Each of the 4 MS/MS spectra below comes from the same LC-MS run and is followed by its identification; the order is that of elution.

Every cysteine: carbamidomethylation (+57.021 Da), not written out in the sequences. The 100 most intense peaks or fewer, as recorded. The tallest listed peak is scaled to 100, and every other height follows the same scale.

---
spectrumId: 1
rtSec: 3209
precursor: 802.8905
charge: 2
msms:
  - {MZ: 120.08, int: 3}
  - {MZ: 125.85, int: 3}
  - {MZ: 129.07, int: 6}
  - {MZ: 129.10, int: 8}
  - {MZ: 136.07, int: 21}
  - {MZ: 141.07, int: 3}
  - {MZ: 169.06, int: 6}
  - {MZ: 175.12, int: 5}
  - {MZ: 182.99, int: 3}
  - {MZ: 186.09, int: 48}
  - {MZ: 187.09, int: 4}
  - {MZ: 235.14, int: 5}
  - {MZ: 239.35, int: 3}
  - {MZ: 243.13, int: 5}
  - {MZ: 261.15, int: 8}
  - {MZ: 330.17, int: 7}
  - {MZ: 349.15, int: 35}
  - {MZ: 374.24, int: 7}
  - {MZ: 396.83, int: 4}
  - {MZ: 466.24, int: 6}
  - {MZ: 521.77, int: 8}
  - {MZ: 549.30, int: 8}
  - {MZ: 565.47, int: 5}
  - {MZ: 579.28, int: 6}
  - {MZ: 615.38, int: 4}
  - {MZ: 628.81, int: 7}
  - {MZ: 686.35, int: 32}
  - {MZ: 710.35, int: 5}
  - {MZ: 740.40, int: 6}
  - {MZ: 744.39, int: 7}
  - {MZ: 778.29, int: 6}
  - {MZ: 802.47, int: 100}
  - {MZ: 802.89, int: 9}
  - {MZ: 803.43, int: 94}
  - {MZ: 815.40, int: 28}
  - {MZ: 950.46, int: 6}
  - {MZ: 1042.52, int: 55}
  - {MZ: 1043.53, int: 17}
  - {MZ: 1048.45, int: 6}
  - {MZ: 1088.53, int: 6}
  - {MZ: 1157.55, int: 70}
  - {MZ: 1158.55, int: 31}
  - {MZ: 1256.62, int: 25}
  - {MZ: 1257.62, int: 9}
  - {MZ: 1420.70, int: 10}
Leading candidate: GQYVN[Deamidated]GGIEHSVTSR (confidence 99%)
Share of listed intensity explained: 57%
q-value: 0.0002
Precursor neutral mass: 1603.766 Da
Annotation: 136.07 = imm Y, 169.06 = b2-NH3, 175.12 = y1, 186.09 = b2, 243.13 = internal IE, 349.15 = b3, 521.77 = y10(2+), 549.30 = y5, 579.28 = y11(2+), 628.81 = y12(2+), 686.35 = y6, 710.35 = y13(2+), 802.89 = prec(2+), 815.40 = y7, 1042.52 = y10, 1043.53 = y10 13C, 1157.55 = y11, 1158.55 = y11 13C, 1256.62 = y12, 1257.62 = y12 13C

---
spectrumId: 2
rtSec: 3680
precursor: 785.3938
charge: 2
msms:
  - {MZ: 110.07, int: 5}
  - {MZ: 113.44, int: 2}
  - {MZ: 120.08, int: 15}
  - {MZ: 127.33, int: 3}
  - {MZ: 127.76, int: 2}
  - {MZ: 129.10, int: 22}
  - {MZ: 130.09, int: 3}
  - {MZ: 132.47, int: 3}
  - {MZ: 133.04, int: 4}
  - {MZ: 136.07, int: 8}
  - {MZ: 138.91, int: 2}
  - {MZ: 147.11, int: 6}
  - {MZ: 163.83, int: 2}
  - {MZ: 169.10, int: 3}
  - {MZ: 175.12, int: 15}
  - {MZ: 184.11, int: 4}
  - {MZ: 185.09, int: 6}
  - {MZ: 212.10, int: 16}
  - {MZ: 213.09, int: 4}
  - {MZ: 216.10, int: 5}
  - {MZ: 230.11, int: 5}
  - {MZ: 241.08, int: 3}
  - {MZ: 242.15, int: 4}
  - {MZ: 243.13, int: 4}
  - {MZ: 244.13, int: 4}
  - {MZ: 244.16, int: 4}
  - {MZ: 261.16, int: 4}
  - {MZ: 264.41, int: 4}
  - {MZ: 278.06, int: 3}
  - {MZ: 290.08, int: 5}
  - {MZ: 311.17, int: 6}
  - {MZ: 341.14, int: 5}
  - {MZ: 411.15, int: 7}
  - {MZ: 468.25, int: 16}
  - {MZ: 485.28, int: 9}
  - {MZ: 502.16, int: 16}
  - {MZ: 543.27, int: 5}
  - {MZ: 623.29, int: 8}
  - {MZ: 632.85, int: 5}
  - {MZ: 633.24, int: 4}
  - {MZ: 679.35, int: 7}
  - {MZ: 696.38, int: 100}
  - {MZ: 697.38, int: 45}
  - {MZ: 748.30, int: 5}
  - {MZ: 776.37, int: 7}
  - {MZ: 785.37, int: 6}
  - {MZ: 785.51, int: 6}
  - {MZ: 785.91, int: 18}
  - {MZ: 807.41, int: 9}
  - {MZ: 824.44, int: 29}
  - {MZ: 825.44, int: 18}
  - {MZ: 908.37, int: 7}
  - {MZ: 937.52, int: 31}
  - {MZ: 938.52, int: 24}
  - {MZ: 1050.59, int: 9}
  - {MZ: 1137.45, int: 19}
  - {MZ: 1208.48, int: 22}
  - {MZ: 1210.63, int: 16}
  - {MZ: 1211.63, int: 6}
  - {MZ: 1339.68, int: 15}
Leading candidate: QTECLLQPNPNVR with an M+1 precursor (confidence 99%)
Share of listed intensity explained: 65%
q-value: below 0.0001
Precursor neutral mass: 1568.773 Da (M+1 peak)
Annotation: 133.04 = imm C(cam), 175.12 = y1, 212.10 = b2-H2O, 213.09 = b2-NH3, 230.11 = b2, 242.15 = internal LQ, 290.08 = internal EC, 311.17 = internal PNV, 341.14 = b3-H2O, 468.25 = y4-NH3, 485.28 = y4, 502.16 = b4-NH3, 679.35 = y6-NH3, 696.38 = y6, 697.38 = y6 13C, 776.37 = prec-NH3(2+), 807.41 = y7-NH3, 824.44 = y7, 825.44 = y7 13C, 937.52 = y8, 938.52 = y8 13C, 1050.59 = y9, 1210.63 = y10, 1211.63 = y10 13C, 1339.68 = y11

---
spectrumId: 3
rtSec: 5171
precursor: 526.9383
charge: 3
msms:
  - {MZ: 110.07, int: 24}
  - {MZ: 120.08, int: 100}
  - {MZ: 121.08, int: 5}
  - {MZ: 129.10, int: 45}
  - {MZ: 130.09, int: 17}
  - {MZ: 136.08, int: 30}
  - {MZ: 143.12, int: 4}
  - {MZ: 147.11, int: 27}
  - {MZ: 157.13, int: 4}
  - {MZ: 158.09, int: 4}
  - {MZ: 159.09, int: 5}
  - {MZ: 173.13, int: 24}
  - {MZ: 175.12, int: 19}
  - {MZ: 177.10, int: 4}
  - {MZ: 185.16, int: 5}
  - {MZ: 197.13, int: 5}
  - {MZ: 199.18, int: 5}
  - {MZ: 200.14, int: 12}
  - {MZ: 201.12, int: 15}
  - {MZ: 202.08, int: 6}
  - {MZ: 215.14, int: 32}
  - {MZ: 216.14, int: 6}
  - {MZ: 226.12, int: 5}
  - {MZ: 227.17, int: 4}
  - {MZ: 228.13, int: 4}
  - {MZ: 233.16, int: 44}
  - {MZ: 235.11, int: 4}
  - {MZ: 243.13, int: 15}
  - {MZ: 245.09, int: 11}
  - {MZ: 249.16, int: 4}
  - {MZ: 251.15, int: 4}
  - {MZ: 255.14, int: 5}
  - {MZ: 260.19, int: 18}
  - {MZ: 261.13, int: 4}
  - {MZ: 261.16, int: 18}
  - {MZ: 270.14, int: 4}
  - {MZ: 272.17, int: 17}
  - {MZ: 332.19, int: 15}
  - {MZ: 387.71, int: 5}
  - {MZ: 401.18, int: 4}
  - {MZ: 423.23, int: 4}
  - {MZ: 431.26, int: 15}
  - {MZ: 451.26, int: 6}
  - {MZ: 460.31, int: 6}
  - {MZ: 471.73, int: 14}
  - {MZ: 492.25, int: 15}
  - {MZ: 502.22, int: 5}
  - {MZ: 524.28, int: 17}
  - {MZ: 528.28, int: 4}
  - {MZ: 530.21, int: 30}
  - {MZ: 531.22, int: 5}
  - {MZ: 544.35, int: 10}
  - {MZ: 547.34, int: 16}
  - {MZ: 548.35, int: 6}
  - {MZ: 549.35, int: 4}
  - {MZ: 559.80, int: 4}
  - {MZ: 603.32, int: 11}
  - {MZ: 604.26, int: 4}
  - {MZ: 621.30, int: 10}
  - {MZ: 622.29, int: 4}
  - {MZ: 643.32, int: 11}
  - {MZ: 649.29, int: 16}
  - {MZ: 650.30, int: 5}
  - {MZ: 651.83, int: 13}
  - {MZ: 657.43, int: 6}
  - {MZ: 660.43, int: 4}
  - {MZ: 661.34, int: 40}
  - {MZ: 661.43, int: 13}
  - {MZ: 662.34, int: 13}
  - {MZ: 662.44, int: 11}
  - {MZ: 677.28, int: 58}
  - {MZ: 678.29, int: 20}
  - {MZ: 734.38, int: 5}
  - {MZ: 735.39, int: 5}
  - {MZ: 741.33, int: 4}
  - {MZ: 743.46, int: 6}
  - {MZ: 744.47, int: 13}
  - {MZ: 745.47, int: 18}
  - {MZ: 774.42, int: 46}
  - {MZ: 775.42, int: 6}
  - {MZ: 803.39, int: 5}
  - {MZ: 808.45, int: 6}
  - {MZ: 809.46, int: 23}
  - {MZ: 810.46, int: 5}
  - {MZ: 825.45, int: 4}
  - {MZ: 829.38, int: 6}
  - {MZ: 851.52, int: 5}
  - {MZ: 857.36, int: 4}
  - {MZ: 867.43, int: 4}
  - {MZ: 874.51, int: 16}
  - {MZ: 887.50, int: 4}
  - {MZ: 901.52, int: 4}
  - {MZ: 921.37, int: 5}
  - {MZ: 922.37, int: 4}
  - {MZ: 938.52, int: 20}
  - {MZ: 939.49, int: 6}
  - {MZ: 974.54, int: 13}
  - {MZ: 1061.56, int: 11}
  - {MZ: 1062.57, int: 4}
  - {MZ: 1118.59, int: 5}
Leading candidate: DREEFPM[Oxidation]ILVANK with an M+1 precursor (confidence 99%)
Share of listed intensity explained: 34%
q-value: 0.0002
Precursor neutral mass: 1577.793 Da (M+1 peak)
Annotation: 120.08 = imm F, 121.08 = imm F 13C, 129.10 = y1-H2O, 130.09 = y1-NH3, 147.11 = y1, 261.16 = y2, 332.19 = y3, 401.18 = b3, 431.26 = y4, 451.26 = y8(2+), 502.22 = a4, 530.21 = b4, 531.22 = b4 13C, 544.35 = y5, 649.29 = a5, 650.30 = a5 13C, 657.43 = y6, 677.28 = b5, 678.29 = b5 13C, 901.52 = y8, 921.37 = b7, 922.37 = b7 13C

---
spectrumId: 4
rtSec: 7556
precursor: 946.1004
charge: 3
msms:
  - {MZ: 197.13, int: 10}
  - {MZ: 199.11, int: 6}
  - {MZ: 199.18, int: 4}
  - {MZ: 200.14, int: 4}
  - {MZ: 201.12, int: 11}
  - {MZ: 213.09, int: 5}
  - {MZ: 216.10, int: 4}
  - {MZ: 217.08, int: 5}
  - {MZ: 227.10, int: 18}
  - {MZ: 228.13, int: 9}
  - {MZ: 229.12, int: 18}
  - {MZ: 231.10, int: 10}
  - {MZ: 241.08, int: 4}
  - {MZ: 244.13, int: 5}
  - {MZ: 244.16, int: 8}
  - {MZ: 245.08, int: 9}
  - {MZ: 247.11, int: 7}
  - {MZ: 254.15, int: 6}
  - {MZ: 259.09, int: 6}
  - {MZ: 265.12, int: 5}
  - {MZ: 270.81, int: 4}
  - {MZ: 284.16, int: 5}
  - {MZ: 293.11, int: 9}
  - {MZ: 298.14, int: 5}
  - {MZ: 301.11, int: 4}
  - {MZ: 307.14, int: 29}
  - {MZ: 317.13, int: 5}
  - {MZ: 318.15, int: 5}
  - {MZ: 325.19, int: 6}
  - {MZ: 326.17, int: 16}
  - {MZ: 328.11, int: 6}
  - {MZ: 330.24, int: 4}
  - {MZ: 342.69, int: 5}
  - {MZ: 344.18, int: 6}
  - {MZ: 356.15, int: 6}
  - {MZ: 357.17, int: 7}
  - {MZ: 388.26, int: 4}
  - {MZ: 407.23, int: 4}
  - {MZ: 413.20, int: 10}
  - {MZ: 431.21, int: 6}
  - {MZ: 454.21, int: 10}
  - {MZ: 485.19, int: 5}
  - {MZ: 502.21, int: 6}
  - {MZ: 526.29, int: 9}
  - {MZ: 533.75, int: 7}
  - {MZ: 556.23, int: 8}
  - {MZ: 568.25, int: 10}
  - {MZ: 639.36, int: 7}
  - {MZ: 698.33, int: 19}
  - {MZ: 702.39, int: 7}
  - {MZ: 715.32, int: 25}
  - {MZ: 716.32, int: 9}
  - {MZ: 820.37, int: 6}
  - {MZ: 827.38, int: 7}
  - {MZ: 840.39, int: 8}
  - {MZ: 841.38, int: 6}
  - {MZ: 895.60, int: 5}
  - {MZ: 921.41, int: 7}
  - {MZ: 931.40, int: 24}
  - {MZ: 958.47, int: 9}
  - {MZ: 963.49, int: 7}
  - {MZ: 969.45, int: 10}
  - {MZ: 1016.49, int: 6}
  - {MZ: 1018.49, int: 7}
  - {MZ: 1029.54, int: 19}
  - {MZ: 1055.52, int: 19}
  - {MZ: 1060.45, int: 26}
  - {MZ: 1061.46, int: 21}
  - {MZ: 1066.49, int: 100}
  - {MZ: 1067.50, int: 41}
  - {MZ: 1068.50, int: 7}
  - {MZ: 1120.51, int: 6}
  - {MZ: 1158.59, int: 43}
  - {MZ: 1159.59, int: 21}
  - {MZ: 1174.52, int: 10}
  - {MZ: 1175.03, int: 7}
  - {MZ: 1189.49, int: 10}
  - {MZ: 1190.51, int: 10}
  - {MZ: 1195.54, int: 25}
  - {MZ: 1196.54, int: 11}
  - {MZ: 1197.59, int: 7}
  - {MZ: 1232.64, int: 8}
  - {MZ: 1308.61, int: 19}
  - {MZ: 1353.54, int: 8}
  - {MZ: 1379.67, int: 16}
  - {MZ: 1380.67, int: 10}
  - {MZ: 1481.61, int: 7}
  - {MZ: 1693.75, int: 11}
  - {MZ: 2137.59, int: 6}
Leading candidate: SITELLKEDEPVEYEESEFNFCK with an M+1 precursor (confidence 99%)
Share of listed intensity explained: 33%
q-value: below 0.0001
Precursor neutral mass: 2835.279 Da (M+1 peak)
Annotation: 201.12 = b2, 284.16 = b3-H2O, 307.14 = y2, 326.17 = internal EPV, 344.18 = internal ITE, 413.20 = b4-H2O, 431.21 = b4, 454.21 = y3, 502.21 = internal KEDE, 526.29 = b5-H2O, 568.25 = y4, 715.32 = y5, 716.32 = y5 13C, 931.40 = y7, 1029.54 = b9, 1060.45 = y8, 1061.46 = y8 13C, 1158.59 = b10, 1159.59 = b10 13C, 1189.49 = y9, 1190.51 = y9 13C

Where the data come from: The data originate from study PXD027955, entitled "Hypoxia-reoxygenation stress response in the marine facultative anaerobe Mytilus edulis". The analysed material came from Mytilus edulis. Sample conditions: material: digestive gland mitochondria; extract: phosphoprotein enrichment; treatment: hypoxia-reoxygenation (10 min anoxia, 15 min reoxygenation). Enzyme: trypsin. Mass spectrometer used: Q Exactive.